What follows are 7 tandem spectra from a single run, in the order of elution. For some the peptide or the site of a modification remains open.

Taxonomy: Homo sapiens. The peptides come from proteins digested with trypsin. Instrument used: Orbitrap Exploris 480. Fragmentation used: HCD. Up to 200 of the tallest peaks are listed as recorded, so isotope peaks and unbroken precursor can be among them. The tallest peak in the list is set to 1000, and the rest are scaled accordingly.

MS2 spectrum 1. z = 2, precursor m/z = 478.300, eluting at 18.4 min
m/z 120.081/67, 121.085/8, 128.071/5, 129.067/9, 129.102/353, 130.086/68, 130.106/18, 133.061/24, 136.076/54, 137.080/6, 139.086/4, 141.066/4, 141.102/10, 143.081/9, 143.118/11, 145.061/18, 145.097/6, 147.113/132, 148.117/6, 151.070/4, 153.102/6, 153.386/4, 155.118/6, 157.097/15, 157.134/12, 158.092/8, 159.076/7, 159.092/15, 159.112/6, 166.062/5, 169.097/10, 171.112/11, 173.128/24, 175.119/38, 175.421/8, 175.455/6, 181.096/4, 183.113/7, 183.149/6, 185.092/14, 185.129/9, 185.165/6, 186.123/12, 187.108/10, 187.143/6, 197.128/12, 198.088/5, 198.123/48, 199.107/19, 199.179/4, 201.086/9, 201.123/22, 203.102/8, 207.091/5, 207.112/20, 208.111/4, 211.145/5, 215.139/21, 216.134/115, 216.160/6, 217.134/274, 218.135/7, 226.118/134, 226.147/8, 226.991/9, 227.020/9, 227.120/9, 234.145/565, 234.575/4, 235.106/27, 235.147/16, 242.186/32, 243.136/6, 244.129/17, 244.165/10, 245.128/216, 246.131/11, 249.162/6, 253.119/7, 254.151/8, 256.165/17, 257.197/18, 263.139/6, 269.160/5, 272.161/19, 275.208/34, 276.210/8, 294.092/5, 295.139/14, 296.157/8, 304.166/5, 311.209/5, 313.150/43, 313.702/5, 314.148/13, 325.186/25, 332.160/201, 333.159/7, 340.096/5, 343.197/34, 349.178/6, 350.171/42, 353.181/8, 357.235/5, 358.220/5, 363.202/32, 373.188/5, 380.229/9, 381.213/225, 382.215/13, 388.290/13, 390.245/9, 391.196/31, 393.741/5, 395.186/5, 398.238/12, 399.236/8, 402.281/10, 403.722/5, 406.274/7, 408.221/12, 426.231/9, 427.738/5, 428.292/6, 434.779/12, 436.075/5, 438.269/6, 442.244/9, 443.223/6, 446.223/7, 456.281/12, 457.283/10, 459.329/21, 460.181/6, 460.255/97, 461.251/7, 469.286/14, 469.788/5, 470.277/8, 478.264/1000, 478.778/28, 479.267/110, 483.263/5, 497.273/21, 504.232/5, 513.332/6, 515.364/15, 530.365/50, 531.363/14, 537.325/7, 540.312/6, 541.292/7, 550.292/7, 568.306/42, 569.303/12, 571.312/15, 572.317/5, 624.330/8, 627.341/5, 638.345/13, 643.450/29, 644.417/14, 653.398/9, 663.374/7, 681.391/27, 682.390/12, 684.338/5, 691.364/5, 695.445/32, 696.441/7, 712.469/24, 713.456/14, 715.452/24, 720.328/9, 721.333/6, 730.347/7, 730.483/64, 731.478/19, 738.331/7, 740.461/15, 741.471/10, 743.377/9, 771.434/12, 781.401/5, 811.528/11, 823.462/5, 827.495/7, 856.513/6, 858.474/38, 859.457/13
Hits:
* SGVS[-18.0106]LAALKK (prob. 55%)
* S[-18.0106]GVSLAALKK (prob. 20%)
The site of the modification is ambiguous.
Fragment assignments (best match): y1 = 147.113, y2 = 275.208, y3 = 388.290, y4 = 459.329, y5 = 530.365, y6 = 643.450, y7 = 712.469, y8 = 811.528, y8²⁺ = 406.274, y9²⁺ = 434.779, b2 = 145.061, b3 = 244.129, b4 = 313.150, b5 = 426.231, b6 = 497.273, b7 = 568.306, b8 = 681.391, y1-H2O = 129.102, y1-NH3 = 130.086, y2-H2O = 257.197, y5-NH3 = 513.332, y7-NH3 = 695.445, b3-H2O = 226.118, b4-H2O = 295.139, b5-H2O = 408.221, b7-H2O = 550.292, b8-H2O = 663.374, a3 = 216.134, a5 = 398.238, a7 = 540.312, a8 = 653.398, int. S[-18.0106]LA = 254.151, int. LAA = 256.165, int. S[-18.0106]LAA = 325.186, y1-H2O iso1 = 130.106, y1 iso1 = 148.117, y2 iso1 = 276.210, y5 iso1 = 531.363, b8 iso1 = 682.390

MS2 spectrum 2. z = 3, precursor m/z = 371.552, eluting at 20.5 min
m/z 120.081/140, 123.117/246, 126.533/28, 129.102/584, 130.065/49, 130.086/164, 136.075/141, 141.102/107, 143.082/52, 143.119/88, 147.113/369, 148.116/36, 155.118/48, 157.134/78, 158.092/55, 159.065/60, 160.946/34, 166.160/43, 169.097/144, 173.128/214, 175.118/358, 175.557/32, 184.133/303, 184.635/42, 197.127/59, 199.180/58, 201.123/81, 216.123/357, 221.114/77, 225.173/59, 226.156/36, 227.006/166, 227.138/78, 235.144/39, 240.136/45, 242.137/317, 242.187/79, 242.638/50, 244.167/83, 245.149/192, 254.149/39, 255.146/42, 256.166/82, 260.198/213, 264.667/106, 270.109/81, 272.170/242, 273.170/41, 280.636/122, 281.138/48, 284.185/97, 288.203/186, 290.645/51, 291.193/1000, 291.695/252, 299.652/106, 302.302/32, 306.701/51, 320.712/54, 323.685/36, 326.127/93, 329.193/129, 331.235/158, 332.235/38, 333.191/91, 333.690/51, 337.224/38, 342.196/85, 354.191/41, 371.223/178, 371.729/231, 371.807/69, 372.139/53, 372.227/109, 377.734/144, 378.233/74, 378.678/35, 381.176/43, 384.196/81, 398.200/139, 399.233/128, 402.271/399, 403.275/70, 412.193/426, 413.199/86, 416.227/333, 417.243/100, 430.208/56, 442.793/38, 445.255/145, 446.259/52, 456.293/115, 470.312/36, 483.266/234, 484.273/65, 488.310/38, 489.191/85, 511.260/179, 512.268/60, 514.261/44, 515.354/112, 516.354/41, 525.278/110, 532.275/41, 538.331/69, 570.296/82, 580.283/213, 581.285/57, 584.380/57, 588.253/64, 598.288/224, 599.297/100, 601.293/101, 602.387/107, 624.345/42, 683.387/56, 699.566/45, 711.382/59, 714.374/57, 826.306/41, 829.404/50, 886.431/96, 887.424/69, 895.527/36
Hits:
* [-18.0106]-ERSGVSLAALK (prob. 25%)
Fragment assignments: y1 = 147.113, y2 = 260.198, y3 = 331.235, y4 = 402.271, y5 = 515.354, y6 = 602.387, b4 = 412.193, b5 = 511.260, b6 = 598.288, b6²⁺ = 299.652, b7 = 711.382, y1-H2O = 129.102, y1-NH3 = 130.086, y2-H2O = 242.187, y6-H2O = 584.380, b6-H2O = 580.283, b6-H2O²⁺ = 290.645, a4 = 384.196, a5 = 483.266, a6 = 570.296, a7 = 683.387, int. LAA = 256.166, y1 iso1 = 148.116, y3 iso1 = 332.235, y4 iso1 = 403.275, b4 iso1 = 413.199, a5 iso1 = 484.273, b5 iso1 = 512.268, y5 iso1 = 516.354, b6-H2O iso1 = 581.285, b6 iso1 = 599.297

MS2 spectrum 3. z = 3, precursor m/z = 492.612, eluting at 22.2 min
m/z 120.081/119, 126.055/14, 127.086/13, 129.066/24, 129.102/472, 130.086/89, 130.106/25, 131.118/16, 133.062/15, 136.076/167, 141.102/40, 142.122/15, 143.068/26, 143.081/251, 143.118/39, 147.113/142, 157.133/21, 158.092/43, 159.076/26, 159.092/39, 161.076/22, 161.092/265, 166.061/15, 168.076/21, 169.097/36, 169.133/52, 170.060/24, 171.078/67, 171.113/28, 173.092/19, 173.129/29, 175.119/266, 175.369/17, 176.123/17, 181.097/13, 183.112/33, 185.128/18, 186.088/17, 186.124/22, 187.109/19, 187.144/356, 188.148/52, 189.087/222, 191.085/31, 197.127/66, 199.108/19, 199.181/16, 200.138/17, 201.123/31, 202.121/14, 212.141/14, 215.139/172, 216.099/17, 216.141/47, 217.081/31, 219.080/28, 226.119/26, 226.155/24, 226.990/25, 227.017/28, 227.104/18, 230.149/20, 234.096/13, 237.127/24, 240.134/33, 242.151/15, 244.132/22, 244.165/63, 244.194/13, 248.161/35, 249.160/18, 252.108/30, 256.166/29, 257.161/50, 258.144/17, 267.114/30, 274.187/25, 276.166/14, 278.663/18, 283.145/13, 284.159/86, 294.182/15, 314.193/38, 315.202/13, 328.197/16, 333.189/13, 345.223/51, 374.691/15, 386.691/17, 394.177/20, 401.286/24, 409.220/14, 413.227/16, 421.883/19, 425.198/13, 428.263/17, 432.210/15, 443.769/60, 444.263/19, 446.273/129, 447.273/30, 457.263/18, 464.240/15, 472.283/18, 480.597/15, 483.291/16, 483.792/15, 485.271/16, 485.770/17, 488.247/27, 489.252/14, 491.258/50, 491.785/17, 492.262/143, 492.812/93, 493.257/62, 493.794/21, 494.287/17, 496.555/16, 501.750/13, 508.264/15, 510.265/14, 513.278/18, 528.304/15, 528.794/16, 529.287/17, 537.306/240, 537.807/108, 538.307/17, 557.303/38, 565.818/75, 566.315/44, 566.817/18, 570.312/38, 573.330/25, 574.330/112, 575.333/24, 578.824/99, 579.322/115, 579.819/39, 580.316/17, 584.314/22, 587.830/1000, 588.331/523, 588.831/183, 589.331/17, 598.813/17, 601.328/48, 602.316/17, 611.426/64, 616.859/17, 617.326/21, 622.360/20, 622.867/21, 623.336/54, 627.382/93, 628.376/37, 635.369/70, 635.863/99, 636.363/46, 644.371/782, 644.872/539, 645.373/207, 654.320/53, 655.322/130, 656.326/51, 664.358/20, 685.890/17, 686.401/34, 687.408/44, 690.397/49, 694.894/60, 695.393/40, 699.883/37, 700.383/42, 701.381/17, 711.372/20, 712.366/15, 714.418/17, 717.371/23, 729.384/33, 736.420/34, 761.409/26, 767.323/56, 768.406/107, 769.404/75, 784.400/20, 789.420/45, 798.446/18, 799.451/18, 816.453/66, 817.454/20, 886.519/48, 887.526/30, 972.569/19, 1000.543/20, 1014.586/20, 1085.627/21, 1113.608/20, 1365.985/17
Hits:
* STITSR[+14.0157]EIQTAVR (prob. 85%)
Formula: C61H110N20O22
Stretches of unproven order: S5-R6
Fragment assignments: y1 = 175.119, y2 = 274.187, y3 = 345.223, y4 = 446.273, y5 = 574.330, y6 = 687.408, y7 = 816.453, y9²⁺ = 537.306, y10²⁺ = 587.830, y11²⁺ = 644.371, y12²⁺ = 694.894, b2 = 189.087, y1-NH3 = 158.092, y2-NH3 = 257.161, y3-NH3 = 328.197, y4-H2O = 428.263, y5-NH3 = 557.303, y5-H2O²⁺ = 278.663, y7-H2O = 798.446, y8-NH3²⁺ = 485.271, y9-H2O²⁺ = 528.304, y9-NH3²⁺ = 528.794, y10-H2O²⁺ = 578.824, y10-NH3²⁺ = 579.322, y11-H2O²⁺ = 635.369, y11-NH3²⁺ = 635.863, y12-H2O²⁺ = 685.890, b2-H2O = 171.078, b3-H2O = 284.159, b7-NH3²⁺ = 386.691, a2 = 161.092, int. AV-CO = 143.118, int. AV = 171.113, int. TA = 173.092, int. TI-CO = 187.144, int. TI-H2O = 197.127, int. TI = 215.139, int. IQ = 242.151, int. TSR[+14.0157]E = 488.247, y1 iso1 = 176.123, int. TI-CO iso1 = 188.148, int. TI iso1 = 216.141, y4 iso1 = 447.273, y8-NH3²⁺ iso1 = 485.770, int. TSR[+14.0157]E iso1 = 489.252, y9²⁺ iso1 = 537.807, y9²⁺ iso2 = 538.307, y5 iso1 = 575.333, y10-NH3²⁺ iso1 = 579.819, y10-NH3²⁺ iso2 = 580.316, y10²⁺ iso1 = 588.331, y10²⁺ iso2 = 588.831, y10²⁺ iso3 = 589.331, y11-NH3²⁺ iso1 = 636.363, y11²⁺ iso1 = 644.872, y11²⁺ iso2 = 645.373, y12²⁺ iso1 = 695.393, y7-H2O iso1 = 799.451, y7 iso1 = 817.454

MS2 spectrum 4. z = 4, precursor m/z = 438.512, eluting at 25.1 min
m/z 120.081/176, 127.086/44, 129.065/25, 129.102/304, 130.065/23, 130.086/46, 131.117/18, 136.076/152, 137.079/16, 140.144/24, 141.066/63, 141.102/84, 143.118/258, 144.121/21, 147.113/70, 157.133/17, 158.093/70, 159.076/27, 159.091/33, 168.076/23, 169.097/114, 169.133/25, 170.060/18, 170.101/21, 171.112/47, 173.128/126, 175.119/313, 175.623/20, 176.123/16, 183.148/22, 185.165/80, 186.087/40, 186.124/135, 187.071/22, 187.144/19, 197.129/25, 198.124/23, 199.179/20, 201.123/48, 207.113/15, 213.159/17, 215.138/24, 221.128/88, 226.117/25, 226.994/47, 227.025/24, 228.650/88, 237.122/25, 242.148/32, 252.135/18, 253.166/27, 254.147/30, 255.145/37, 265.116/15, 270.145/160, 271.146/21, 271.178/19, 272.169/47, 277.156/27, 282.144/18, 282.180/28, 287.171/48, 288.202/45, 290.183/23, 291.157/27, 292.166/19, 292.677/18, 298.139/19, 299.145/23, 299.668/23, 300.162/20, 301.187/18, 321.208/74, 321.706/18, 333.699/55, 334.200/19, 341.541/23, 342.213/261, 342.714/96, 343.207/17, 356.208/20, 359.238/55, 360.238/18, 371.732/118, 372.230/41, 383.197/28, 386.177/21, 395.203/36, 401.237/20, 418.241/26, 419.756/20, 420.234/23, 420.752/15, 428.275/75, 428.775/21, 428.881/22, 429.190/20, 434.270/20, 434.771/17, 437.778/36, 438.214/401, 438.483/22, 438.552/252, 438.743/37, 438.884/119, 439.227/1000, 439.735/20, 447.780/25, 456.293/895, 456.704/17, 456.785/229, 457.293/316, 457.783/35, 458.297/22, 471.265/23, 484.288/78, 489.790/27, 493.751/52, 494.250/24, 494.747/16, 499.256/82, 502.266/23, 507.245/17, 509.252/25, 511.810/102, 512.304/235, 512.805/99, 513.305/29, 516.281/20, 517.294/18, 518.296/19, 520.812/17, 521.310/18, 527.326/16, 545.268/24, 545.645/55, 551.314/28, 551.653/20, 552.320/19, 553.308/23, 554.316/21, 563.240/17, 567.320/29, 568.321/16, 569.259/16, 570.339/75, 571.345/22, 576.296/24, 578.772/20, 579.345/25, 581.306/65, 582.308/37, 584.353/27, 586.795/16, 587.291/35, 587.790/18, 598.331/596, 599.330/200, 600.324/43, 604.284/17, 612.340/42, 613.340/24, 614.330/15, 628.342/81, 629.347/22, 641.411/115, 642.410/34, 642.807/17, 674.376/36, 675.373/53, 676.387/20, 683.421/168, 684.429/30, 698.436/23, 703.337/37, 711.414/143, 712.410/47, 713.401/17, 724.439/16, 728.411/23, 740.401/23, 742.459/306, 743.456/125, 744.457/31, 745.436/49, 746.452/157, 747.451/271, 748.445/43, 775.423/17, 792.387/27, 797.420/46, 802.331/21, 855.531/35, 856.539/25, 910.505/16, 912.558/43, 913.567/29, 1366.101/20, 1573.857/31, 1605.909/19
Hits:
* VLRDNIQGITK[+57.0215]PAIR (prob. 90%)
Formula: C76H135N25O22
Stretches of unproven order: V1-L2, R3-D4
Fragment assignments: y1 = 175.119, y2 = 288.202, y3 = 359.238, y4 = 456.293, y4²⁺ = 228.650, y5 = 641.411, y5²⁺ = 321.208, y6 = 742.459, y6²⁺ = 371.732, y7²⁺ = 428.275, y8 = 912.558, y8²⁺ = 456.785, y9²⁺ = 520.812, b2 = 213.159, b4 = 484.288, b5 = 598.331, b5²⁺ = 299.668, b6 = 711.414, b6²⁺ = 356.208, y1-NH3 = 158.093, y2-NH3 = 271.178, y3-NH3 = 342.213, y6-H2O = 724.439, y7-NH3²⁺ = 419.756, y8-H2O²⁺ = 447.780, y9-H2O²⁺ = 511.810, y9-NH3²⁺ = 512.304, b5-NH3 = 581.306, b5-NH3²⁺ = 291.157, a2 = 185.165, a5 = 570.339, a6 = 683.421, int. PA-CO = 141.102, int. GI-CO = 143.118, int. PA = 169.097, int. GI = 171.112, int. QG = 186.087, int. IT-CO = 187.144, int. IT-H2O = 197.129, int. IT = 215.138, int. IQ = 242.148, int. PAI = 282.180, int. TK[+57.0215] = 287.171, int. RDN = 386.177, int. GI-CO iso1 = 144.121, int. PA iso1 = 170.101, y1 iso1 = 176.123, y3 iso1 = 360.238, y6²⁺ iso1 = 372.230, y7²⁺ iso1 = 428.775, y4 iso1 = 457.293, y4 iso2 = 458.297, y9-NH3²⁺ iso1 = 512.805, y9-NH3²⁺ iso2 = 513.305, y9²⁺ iso1 = 521.310, a5 iso1 = 571.345, b5-NH3 iso1 = 582.308, b5 iso1 = 599.330, y5 iso1 = 642.410, a6 iso1 = 684.429, y6 iso1 = 743.456, y6 iso2 = 744.457, y8 iso1 = 913.567

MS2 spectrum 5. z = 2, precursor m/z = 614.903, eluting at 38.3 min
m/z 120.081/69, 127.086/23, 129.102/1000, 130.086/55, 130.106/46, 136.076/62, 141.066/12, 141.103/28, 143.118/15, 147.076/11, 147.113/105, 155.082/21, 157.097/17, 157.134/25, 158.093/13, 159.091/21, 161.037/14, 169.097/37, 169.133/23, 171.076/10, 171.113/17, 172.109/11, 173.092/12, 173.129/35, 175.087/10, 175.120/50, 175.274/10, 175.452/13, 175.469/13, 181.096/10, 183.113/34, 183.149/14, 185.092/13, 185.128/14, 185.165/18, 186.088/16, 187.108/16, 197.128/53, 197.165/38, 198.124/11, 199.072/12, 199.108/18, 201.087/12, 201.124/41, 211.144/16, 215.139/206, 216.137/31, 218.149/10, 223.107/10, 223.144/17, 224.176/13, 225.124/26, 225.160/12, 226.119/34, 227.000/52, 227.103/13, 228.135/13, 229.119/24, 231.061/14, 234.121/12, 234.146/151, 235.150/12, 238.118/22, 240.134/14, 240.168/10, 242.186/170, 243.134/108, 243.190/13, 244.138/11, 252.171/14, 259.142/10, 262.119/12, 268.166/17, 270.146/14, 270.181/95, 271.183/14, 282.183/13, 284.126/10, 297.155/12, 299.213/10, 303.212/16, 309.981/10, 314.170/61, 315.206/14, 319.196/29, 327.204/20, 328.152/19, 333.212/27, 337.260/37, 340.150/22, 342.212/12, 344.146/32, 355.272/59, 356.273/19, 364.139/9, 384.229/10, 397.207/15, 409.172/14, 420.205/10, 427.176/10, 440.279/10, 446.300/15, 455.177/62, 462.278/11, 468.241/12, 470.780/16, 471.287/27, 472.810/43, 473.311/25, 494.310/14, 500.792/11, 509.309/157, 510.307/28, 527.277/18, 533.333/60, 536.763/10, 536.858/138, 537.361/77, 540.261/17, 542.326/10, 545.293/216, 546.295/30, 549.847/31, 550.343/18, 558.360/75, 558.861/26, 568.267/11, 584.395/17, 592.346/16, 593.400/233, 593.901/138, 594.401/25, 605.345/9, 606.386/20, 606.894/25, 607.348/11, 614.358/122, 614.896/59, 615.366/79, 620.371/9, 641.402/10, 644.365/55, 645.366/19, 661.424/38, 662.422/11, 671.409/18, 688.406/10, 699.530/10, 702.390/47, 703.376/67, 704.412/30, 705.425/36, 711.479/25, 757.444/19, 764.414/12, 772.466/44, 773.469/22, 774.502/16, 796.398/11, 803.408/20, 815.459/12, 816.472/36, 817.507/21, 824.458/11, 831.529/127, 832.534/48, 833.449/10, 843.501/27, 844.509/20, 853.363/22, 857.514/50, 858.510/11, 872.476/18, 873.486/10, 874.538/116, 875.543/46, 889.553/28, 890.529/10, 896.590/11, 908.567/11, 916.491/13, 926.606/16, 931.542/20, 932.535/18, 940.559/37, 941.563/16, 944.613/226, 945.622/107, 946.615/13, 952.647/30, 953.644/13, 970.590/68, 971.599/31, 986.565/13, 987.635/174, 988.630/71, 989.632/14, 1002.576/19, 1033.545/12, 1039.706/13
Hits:
* [+43.0058]-IKLGLKSLVSK (prob. 55%)
* IK[+43.0058]LGLKSLVSK (prob. 10%)
* IKLGLK[+43.0058]SLVSK (prob. 5%)
* IKLGIK[+43.0058]SLVSK (prob. 5%)
Fragment assignments (best match): y1 = 147.113, y2 = 234.146, y3 = 333.212, y4 = 446.300, y5 = 533.333, y6 = 661.424, y7 = 774.502, y8 = 831.529, y9 = 944.613, y9²⁺ = 472.810, y10²⁺ = 536.858, b1 = 157.097, b8 = 896.590, y1-NH3 = 130.086, y2-H2O = 216.137, y3-H2O = 315.206, y9-H2O = 926.606, b2-NH3 = 268.166, a1 = 129.102, precursor-NH3²⁺ = 606.386, a1 iso1 = 130.106, y2 iso1 = 235.150, y9²⁺ iso1 = 473.311, y10²⁺ iso1 = 537.361, y6 iso1 = 662.422, y8 iso1 = 832.534, y9 iso1 = 945.622

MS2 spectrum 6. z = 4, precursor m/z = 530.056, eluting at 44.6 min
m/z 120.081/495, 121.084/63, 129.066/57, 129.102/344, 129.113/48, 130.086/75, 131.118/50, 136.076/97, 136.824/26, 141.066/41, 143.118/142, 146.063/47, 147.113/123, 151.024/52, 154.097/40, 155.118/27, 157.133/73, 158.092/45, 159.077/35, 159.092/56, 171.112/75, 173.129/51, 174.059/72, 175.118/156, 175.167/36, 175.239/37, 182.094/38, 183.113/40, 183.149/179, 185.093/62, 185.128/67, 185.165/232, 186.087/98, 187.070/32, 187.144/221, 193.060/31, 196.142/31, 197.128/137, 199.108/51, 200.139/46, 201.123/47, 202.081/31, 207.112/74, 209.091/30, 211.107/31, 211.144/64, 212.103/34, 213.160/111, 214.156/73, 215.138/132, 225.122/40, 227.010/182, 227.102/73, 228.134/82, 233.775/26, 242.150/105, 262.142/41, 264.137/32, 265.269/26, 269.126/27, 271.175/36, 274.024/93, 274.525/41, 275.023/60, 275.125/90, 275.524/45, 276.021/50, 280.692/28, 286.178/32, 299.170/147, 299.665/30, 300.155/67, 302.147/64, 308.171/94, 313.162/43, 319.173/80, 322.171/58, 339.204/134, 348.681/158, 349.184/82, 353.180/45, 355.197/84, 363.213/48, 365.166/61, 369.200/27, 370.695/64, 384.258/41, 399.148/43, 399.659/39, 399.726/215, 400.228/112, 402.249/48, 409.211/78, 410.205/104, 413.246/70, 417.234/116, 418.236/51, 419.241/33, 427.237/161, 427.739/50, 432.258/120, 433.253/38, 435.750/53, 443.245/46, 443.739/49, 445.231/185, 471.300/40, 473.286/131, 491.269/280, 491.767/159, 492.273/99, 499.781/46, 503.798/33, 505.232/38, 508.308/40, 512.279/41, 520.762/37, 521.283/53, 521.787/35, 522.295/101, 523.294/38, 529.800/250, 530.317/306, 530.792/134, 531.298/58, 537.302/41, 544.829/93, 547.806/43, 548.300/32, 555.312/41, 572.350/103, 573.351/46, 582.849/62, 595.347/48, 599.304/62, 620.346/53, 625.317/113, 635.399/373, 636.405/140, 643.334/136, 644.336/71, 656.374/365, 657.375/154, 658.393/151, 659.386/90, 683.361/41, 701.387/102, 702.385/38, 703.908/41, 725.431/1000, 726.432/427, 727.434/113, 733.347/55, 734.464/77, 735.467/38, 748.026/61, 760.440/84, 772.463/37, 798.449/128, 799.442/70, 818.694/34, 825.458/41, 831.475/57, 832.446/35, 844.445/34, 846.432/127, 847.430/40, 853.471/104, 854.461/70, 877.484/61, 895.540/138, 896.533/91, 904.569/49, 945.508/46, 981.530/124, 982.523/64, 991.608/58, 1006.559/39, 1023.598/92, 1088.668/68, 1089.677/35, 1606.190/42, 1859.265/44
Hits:
* GIHHPTPIQIQGIPT[-18.0106]ILSGR (prob. 85%)
Formula: C96H157N29O25
Stretches of unproven order: G1-I2, P5-T6, G12-I13, P14-I16, S18-G19
Fragment assignments: y1 = 175.118, y3 = 319.173, y4 = 432.258, y7 = 725.431, y7²⁺ = 363.213, y9 = 895.540, y10 = 1023.598, b2 = 171.112, b3 = 308.171, b4 = 445.231, b6 = 643.334, b6²⁺ = 322.171, b7²⁺ = 370.695, b8 = 853.471, b8²⁺ = 427.237, b9 = 981.530, b9²⁺ = 491.269, b10²⁺ = 547.806, y1-NH3 = 158.092, y3-NH3 = 302.147, y10-NH3 = 1006.559, b6-H2O = 625.317, b6-H2O²⁺ = 313.162, a2 = 143.118, a4 = 417.234, int. IQG = 299.170, int. PIQ = 339.204, int. PTPIQ = 537.302, immonium R = 129.113, a4 iso1 = 418.236, b8²⁺ iso1 = 427.739, b9²⁺ iso1 = 491.767, b9²⁺ iso2 = 492.273, b6 iso1 = 644.336, y7 iso1 = 726.432, y7 iso2 = 727.434

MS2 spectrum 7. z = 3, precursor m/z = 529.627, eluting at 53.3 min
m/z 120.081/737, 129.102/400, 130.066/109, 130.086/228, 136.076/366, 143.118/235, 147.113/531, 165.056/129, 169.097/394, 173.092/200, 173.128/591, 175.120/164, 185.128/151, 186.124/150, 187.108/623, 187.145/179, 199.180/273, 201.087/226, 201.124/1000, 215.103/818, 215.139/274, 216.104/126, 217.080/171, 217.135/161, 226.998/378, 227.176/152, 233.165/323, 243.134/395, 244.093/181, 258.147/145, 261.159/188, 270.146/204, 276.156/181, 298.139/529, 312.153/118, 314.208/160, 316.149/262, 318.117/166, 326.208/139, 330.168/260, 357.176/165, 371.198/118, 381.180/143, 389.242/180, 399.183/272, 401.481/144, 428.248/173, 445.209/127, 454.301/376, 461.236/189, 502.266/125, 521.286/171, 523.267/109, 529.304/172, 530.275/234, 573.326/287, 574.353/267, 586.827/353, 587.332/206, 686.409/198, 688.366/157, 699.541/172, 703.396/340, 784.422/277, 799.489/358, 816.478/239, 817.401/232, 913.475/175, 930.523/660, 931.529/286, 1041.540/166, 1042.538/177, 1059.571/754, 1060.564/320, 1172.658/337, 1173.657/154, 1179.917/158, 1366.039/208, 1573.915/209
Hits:
* VDSLLENLEK[+57.0215]IEK (prob. 75%)
Fragment assignments: y1 = 147.113, y2 = 276.156, y3 = 389.242, y4 = 574.353, y5 = 703.396, y6 = 816.478, y7 = 930.523, y8 = 1059.571, y9 = 1172.658, y9²⁺ = 586.827, b2 = 215.103, y1-H2O = 129.102, y1-NH3 = 130.086, y2-H2O = 258.147, y2-NH3²⁺ = 130.066, y8-H2O = 1041.540, y8-NH3 = 1042.538, y8-H2O²⁺ = 521.286, a2 = 187.108, int. DSL-H2O = 298.139, int. SLL = 314.208, int. DSL = 316.149, int. LEN = 357.176, int. LEK[+57.0215] = 428.248, b2 iso1 = 216.104, y9²⁺ iso1 = 587.332, y7 iso1 = 931.529, y9 iso1 = 1173.657